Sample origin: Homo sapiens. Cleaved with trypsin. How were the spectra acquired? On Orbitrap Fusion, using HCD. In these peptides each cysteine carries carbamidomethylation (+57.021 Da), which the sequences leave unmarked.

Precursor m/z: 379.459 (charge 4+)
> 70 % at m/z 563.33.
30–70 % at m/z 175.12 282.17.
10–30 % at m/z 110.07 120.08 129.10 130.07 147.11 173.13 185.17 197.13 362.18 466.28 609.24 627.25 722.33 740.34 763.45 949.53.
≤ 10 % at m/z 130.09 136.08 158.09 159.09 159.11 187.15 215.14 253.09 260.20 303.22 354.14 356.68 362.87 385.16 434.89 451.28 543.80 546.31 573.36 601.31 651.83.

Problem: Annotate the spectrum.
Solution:
mz,ion
110.07,imm. H
136.08,imm. Y
158.09,y1-NH3
159.09,imm. W
175.12,y1
185.17,a2
187.15,int. LT-CO
197.13,int. LT-H2O
215.14,int. LT
253.09,int. DH
282.17,y4++
303.22,y2
354.14,int. TDH
362.87,y8+++
434.89,y10+++
466.28,y3
543.80,y8++
546.31,y4-NH3
563.33,y4
601.31,y9++
651.83,y10++
763.45,y6
949.53,y7

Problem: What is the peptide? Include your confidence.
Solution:
1) VLTDHWSIPYKR: 0.99

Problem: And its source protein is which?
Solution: Ubiquitin carboxyl-terminal hydrolase 24 (USP24, Q9UPU5), residues 135 to 146.

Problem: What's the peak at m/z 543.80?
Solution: m/z: 543.80 | Ion: y8++ | Description: the last 8 residues (HWSIPYKR), charge 2+

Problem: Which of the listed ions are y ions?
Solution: y1, y2, y3, y4, y6, y7, y8, y9 and y10.